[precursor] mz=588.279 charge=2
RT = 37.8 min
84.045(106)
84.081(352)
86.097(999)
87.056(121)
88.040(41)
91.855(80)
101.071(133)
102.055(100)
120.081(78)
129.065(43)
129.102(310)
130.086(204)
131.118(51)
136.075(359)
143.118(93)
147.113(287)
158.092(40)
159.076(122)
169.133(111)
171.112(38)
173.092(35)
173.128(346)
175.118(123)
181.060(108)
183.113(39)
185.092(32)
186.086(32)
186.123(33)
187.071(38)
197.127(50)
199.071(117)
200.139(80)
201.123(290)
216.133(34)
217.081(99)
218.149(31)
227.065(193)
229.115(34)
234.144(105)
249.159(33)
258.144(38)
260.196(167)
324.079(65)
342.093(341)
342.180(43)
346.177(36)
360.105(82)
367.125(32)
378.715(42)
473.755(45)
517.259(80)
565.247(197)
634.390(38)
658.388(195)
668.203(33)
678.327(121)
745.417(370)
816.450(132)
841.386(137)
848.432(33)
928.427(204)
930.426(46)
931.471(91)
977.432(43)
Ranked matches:
- EDDASGNNLLK	near certain
Modified residues: none | Matched intensity: 54% | Bonds covered: 6 of 10 | From protein: U3 small nucleolar RNA-associated protein 20 (UTP20, P35194) | Protein positions: 529-539 | Taxon: Saccharomyces cerevisiae
Explained peaks: 147.113 y1 | 260.196 y2 | 658.388 y6 | 745.417 y7 | 816.450 y8 | 931.471 y9 | 360.105 b3 | 129.102 y1-H2O | 130.086 y1-NH3 | 227.065 b2-H2O | 342.093 b3-H2O | 102.055 a1 | 217.081 a2 | 159.076 int. AS | 187.071 int. DA | 84.045 imm E-H2O | 84.081 imm K-NH3 | 86.097 imm L/I | 87.056 imm N | 88.040 imm D

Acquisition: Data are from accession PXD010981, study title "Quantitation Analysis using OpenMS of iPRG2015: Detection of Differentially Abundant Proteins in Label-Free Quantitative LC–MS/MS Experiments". The specimen is from Saccharomyces cerevisiae. Conditions of this sample: strain: S288c (ATCC 204508); material: tryptic digest of whole cells with spiked-in protein digests; spike-in mixture: sample 1. Proteolysis was carried out with trypsin. Instrument used: Q Exactive. Fragmentation used: HCD.